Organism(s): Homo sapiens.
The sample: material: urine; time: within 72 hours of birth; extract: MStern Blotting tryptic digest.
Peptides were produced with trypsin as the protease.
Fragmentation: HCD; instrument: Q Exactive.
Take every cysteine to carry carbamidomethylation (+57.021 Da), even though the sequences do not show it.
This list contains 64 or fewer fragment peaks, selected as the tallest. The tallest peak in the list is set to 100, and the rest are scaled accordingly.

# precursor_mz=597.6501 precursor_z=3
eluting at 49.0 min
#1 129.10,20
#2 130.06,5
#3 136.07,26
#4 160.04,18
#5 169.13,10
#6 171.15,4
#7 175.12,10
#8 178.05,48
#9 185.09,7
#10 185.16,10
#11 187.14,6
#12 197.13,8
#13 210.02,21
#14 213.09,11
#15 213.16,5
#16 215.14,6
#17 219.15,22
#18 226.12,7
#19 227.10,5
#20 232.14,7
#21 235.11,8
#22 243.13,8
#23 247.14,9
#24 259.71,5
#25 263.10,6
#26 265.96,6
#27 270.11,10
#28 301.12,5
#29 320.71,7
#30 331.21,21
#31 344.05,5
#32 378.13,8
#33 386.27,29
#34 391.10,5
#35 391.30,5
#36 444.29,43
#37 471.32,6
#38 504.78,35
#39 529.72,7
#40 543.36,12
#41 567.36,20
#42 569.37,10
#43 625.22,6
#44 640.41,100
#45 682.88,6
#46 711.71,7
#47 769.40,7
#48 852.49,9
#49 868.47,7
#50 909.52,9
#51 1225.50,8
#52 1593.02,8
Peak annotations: 640.41 (y6), 444.29 (y4), 136.07 (Y immonium), 219.15 (a2), 331.21 (y3), 543.36 (y5), 175.12 (y1), 270.11 (GPD internal), 247.14 (b2), 909.52 (y9), 852.49 (y8), 320.71 (y6 2+), 232.14 (y2)
Candidate sequences:
#1 FVIEEYTGPDPVLVGR (very high)
Monoisotopic mass: 1789.9251 Da | Matched intensity: 41% | Backbone bonds with an ion: 9 of 15 | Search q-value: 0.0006 | Protein: Cadherin-11 (CDH11, P55287) | Peptide ends: one end was not made by the enzyme | Order not shown by the fragments: F1-V2, I3-T7, P9-D10